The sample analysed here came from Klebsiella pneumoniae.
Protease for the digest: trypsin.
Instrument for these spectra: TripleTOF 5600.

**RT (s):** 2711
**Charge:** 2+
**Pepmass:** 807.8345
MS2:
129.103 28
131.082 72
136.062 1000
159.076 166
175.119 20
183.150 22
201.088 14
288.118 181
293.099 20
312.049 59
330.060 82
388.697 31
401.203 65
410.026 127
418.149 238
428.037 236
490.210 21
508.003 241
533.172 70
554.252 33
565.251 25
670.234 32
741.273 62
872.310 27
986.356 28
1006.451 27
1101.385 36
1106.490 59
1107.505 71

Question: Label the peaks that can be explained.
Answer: 418.149: y2; 288.118: b3; 159.076: b2; 131.082: a2; 533.172: y3; 401.203: b4; 741.273: y5; 1101.385: y8; 670.234: y4; 986.356: y7; 872.310: y6; 175.119: y1

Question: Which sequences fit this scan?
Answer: SAELLDNMAHDY(+79.97)R
How sure: near certain, 99%

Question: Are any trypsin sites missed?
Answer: No.